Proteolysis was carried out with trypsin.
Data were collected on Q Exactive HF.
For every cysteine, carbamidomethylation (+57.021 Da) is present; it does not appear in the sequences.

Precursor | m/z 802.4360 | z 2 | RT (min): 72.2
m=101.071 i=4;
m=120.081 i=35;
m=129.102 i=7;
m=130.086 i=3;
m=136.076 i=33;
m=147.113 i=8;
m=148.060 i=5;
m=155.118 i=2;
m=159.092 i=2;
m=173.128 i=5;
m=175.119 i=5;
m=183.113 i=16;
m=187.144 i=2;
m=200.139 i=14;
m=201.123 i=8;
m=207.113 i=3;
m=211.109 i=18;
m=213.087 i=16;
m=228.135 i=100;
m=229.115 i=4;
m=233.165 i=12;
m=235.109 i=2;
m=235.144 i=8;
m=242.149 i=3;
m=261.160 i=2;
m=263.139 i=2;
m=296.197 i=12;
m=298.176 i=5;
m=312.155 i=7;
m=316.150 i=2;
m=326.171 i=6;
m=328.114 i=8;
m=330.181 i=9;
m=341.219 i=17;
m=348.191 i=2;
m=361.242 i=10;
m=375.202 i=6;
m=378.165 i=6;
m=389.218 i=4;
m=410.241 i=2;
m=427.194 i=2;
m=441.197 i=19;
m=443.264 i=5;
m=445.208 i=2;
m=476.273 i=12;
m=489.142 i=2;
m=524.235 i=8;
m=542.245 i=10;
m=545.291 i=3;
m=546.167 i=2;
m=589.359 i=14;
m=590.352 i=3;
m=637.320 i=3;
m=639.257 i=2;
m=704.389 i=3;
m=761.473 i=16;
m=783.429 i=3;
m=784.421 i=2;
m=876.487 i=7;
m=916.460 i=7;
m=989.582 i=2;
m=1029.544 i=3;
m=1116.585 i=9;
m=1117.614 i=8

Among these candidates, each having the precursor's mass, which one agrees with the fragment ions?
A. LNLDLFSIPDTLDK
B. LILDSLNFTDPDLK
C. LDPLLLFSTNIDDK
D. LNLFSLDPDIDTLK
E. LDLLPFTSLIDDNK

LNLFSLDPDIDTLK, choice D.

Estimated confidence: 99%
Fragment assignments: 120.081: imm. F, 129.102: y1-H2O, 130.086: y1-NH3, 147.113: y1, 173.128: internal SL-CO, 183.113: internal SL-H2O, 200.139: a2, 201.123: internal SL, 207.113: internal FS-CO, 211.109: b2-NH3, 213.087: internal DP, 228.135: b2, 233.165: internal LF-CO, 235.109: internal FS, 261.160: internal LF, 316.150: internal SLD, 326.171: internal LDP, 328.114: internal DPD, 330.181: internal LFS-H2O, 341.219: b3, 348.191: internal LFS, 361.242: y3, 375.202: internal NLF, 441.197: internal LDPD, 476.273: y4, 542.245: internal PDIDT, 589.359: y5, 704.389: y6, 783.429: y7-H2O, 784.421: y7-NH3, 916.460: y8, 1029.544: y9, 1116.585: y10